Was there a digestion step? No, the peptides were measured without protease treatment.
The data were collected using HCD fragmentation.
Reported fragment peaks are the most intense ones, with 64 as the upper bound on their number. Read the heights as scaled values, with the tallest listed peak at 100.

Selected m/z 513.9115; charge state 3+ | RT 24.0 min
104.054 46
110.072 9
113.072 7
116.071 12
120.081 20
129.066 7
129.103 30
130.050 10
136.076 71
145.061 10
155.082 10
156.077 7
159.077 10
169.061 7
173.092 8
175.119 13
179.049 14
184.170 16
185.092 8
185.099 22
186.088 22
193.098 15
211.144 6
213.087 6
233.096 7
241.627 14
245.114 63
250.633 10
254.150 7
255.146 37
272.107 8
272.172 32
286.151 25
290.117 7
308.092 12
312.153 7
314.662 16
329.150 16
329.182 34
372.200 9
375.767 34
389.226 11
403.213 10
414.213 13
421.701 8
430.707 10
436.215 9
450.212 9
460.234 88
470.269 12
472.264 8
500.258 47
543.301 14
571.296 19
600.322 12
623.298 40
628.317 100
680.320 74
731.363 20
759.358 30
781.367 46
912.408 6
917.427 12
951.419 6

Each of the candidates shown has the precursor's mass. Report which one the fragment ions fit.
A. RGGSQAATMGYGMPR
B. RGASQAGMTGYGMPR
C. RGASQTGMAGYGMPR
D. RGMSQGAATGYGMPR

B
Totals of matched b and y ions: 12 for A, 19 for B, 12 for C and 11 for D.

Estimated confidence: 99%
Peak labels:
immonium M: 104.054
int GA: 129.066
immonium Y: 136.076
int AS: 159.077
y1: 175.119
int MT: 233.096
b5-H2O 2+: 241.627
b5 2+: 250.633
y2-NH3: 255.146
int GMT-H2O: 272.107
y2: 272.172
b6 2+: 286.151
int GMT: 290.117
y5 2+: 312.153
b7 2+: 314.662
b4: 372.200
y3: 403.213
b9-H2O 2+: 421.701
b9 2+: 430.707
b10-H2O 2+: 450.212
y4: 460.234
a5: 472.264
b5: 500.258
a6: 543.301
b6: 571.296
a7: 600.322
y5: 623.298
b7: 628.317
y6: 680.320
a8: 731.363
b8: 759.358
y7: 781.367
y8: 912.408
b10: 917.427
y9-H2O: 951.419